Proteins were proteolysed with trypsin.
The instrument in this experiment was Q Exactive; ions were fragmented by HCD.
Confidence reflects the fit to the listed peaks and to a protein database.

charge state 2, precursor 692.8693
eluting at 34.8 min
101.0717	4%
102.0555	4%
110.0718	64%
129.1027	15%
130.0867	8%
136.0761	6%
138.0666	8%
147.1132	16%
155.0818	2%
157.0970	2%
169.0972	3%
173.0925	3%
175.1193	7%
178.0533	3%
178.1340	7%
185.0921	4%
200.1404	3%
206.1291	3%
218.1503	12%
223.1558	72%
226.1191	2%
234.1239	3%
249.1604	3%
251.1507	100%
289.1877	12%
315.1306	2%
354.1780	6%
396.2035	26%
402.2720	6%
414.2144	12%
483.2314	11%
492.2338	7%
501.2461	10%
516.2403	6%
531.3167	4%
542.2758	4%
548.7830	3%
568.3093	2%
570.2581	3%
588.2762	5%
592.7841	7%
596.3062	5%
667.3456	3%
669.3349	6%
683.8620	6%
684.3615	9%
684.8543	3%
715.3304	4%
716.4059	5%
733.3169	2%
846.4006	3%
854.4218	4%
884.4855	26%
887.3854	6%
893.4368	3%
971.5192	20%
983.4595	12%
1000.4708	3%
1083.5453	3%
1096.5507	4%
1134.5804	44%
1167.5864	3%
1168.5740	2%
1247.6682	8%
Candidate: HLYSPAGQEIAAK (prob. 99%)
Modified residues: none; Formula: C62H97N17O19; Theoretical neutral mass: 1383.7147 Da; Mass error: +6.8 ppm; Explained intensity: 84%; Neutral mass: 1383.724 Da; Order not shown by the fragments: P5-A6, G7-Q8
Assignments: immonium Q (101.0717); immonium E (102.0555); immonium H (110.0718); y1-H2O+ (129.1027); y1-NH3+ (130.0867); immonium Y (136.0761); y1+ (147.1132); int SP-CO (157.0970); int PA (169.0972); int SP (185.0921); y2-H2O+ (200.1404); y2+ (218.1503); a2+ (223.1558); int PAG (226.1191); b2+ (251.1507); y3+ (289.1877); int GQE (315.1306); int PAGQ (354.1780); b3-H2O+ (396.2035); y4+ (402.2720); b3+ (414.2144); b4-H2O+ (483.2314); b9++ (492.2338); b4+ (501.2461); y5+ (531.3167); int PAGQEI (596.3062); b6+ (669.3349); precursor-H2O++ (683.8620); precursor-H2O++ isotope (684.3615); b8+ (854.4218); y9+ (884.4855); y10+ (971.5192); b9+ (983.4595); b10+ (1096.5507); y11+ (1134.5804); b11+ (1167.5864); y12+ (1247.6682)